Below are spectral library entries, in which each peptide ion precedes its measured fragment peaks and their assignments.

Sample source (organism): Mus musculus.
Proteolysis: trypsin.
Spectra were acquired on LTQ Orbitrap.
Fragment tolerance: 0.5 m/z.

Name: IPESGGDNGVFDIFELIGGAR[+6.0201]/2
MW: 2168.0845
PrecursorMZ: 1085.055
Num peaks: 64
366.3 171 y_4
369.3 53
479.3 122 y_5
542.6 63
543.3 82
592.4 187 y_6
610.3 62
653.3 66
656.1 96 b_7
721.5 129 y_7
765.3 93
766.4 176
778.2 74
796.2 68
835.3 76
853.3 88
854.4 70
868.4 377 y_8
871.3 394
872.3 999 y_17^2
891.3 66
909.3 57 b_10-17
926.2 135 b_10
927.3 60 b_10 isotope
950.3 81
952.4 87
967.4 142
969.4 137
978.3 81
979.7 63
981.5 407 y_9
1019.2 153
1020.3 234
1027.6 75
1028.5 567 y_20^2
1041.5 455
1042.5 86
1049.4 150
1056.3 105 b_11-17
1058.1 93
1066.5 367
1067.3 929
1068.3 68
1188.3 226 b_12
1189.4 53 b_12 isotope
1243.6 653 y_11
1244.6 97 y_11 isotope
1301.4 71 b_13
1342.5 74 y_12
1399.4 217 y_13
1464.2 56
1513.1 90
1513.7 329 y_14
1514.7 55 y_14 isotope
1559.5 71 b_15-18
1672.8 93 b_16-18
1685.6 88 y_16
1690.5 114 b_16
1742.8 115 y_17
1785.6 61 b_17-18
1786.5 68 b_17-18 isotope
1803.5 88
1829.7 104 y_18
1988.6 58
Confidence in the match: 0.99